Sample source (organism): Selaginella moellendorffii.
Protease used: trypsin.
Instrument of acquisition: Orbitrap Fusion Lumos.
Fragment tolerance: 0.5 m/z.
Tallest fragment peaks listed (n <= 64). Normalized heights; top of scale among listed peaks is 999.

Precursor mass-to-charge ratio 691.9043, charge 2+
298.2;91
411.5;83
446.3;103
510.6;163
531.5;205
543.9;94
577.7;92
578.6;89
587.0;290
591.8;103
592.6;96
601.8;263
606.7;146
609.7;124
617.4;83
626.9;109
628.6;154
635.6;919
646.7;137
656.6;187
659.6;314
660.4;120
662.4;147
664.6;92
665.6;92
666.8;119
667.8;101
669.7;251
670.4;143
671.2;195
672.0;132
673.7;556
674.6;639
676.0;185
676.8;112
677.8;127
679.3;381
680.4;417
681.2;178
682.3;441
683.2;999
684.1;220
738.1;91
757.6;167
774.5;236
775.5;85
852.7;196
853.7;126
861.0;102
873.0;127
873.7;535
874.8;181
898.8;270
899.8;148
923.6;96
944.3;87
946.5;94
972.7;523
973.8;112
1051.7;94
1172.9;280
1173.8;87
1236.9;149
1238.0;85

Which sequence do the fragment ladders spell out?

The precursor's neutral mass is 1381.794 Da, given m/z 691.9043 and charge 2+.

y series (read from the C-terminus; start 19.018, water plus a proton):
y 531.5: +512.5 = a gap (residues unknown)
y 646.7: +115.2 = D
y 774.5: +127.8 = K/Q
y 873.7: +99.2 = V
y 972.7: +99.0 = V
y 1172.9: +200.2 = tentatively A + E, or C + P, or L/I + S, or T + V, order unknown
Delta (MH+ - last y): 209.9 = tentatively L/I + P, order unknown

b fragments, read from the N-terminus, starting with one proton (1.007):
b 298.2: +297.2 = a gap (residues unknown)
b 411.5: +113.3 = L/I
b 510.6: +99.1 = V
b 609.7: +99.1 = V
b 852.7: +243.0 = tentatively D + K/Q, or E + N, or G + W, or R + S, order unknown
b 923.6: +70.9 = A
b 1051.7: +128.1 = K/Q
b 1236.9: +185.2 = tentatively A + N, or G + K/Q, order unknown
MH+ - H2O - last b ion: 127.9 = K/Q

The complement of y 1172.9 lies 87.3 from b 298.2: S

These steps get as far as <gap 209.9>SLVV(K/Q)DA(K/Q)<gap 185.2>(K/Q), leaving the gaps open. Mass does not tell L from I, so L stands for either.

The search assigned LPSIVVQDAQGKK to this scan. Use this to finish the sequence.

209.9 Da is LP, whose residues add up to 210.137.
185.2 Da is GK, whose residues add up to 185.116.
The whole peptide comes to 1381.793 Da, against 1381.794 measured.

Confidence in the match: 0.99
Fragment assignments:
y5: 531.5
y6: 646.7
y7: 774.5
y8: 873.7
y9: 972.7
y11: 1172.9
y11++: 587.0
y12++: 635.6
b3: 298.2
b4: 411.5
b5: 510.6
b6: 609.7
b8: 852.7
b9: 923.6
b10: 1051.7
b12: 1236.9
y6-H2O: 628.6
y7-NH3: 757.6
prec-H2O++: 683.2
y7 13C: 775.5
b8 13C: 853.7
y8 13C: 874.8
y9 13C: 973.8
y11 13C: 1173.8
b12 13C: 1238.0